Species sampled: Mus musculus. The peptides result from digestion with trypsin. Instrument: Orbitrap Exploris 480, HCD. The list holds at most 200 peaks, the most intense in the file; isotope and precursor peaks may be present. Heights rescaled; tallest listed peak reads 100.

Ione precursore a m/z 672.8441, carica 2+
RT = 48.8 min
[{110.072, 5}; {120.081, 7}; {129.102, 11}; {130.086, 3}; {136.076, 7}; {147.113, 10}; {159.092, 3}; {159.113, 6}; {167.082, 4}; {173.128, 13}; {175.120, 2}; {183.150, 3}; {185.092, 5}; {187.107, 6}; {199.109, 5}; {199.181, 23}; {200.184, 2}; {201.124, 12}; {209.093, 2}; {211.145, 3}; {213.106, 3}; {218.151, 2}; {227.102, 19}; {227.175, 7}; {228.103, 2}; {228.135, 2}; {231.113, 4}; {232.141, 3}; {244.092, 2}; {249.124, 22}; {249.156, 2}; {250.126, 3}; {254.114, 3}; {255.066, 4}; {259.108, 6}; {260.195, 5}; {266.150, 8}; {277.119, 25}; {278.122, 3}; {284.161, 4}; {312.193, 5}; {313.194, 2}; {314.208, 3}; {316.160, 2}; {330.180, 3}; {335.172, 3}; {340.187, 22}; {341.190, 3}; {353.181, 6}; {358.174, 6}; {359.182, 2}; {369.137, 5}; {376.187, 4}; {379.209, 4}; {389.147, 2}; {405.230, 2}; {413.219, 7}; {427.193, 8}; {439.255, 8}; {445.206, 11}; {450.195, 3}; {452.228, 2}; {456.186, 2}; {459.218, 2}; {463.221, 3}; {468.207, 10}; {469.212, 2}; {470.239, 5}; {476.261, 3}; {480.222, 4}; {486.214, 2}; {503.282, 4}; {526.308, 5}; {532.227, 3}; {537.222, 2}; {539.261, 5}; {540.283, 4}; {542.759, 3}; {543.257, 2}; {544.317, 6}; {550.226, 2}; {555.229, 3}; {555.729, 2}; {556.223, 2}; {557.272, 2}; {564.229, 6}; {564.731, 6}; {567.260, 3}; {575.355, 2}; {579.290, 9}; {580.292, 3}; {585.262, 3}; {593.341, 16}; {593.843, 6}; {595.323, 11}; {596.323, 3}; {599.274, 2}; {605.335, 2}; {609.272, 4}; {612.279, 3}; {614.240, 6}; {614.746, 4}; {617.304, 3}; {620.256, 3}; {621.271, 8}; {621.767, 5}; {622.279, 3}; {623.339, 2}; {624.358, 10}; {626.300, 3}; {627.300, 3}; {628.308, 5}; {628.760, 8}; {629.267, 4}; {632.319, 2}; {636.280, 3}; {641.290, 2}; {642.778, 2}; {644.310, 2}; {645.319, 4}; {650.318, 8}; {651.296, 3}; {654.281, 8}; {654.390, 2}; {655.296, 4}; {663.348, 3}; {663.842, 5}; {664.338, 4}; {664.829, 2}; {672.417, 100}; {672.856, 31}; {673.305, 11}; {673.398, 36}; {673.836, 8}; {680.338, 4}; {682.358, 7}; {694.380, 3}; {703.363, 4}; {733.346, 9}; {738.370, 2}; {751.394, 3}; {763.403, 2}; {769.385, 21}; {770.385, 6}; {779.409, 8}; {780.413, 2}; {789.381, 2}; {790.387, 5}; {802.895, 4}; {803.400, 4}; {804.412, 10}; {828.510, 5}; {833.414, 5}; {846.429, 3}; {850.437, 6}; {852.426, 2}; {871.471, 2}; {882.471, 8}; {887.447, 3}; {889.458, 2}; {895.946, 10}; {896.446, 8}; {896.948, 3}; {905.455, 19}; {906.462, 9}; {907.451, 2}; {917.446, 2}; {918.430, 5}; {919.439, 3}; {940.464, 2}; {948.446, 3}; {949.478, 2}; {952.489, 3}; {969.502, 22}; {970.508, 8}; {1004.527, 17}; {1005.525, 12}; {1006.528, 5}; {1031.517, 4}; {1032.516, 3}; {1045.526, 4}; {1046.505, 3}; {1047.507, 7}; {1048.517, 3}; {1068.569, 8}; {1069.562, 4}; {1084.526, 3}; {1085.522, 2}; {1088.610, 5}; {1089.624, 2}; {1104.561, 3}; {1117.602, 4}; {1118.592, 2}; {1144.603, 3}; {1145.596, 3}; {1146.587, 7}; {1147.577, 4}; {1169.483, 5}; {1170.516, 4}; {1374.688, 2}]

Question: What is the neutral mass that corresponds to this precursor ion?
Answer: First m/z − 1.00728, then × 2: 1343.674 Da.

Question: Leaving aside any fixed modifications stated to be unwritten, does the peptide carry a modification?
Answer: None.

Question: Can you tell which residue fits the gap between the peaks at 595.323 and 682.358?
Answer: Delta = 87.035; match: serine (S) (residue mass 87.032).

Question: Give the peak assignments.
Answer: 595.323 y6, 682.358 y7, 769.385 y8, 882.471 y9, 969.502 y10, 1068.569 y11, 277.119 b2, 376.187 b3, 463.221 b4, 259.108 b2-H2O, 358.174 b3-H2O, 445.206 b4-H2O, 645.319 b6-H2O, 249.124 a2, 663.842 precursor-H2O^2+, 379.209 AHVA internal, 476.261 PAHVA internal, 110.072 H immonium, 120.081 F immonium, 250.126 a2 isotope, 278.122 b2 isotope, 596.323 y6 isotope, 664.338 precursor-H2O^2+ isotope, 770.385 y8 isotope, 970.508 y10 isotope

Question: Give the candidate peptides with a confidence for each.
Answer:
#1 EFVSISSPAHVAT, probability 99%
Further peaks fit a co-eluting peptide: LISVETDIVVDHYKEEK, charge 3, m/z 673.02; its peaks: 147.113 y1, 227.175 b2, 314.208 b3, 833.414 y6, 948.446 y7, 1047.507 y8, 1146.587 y9, 1374.688 y11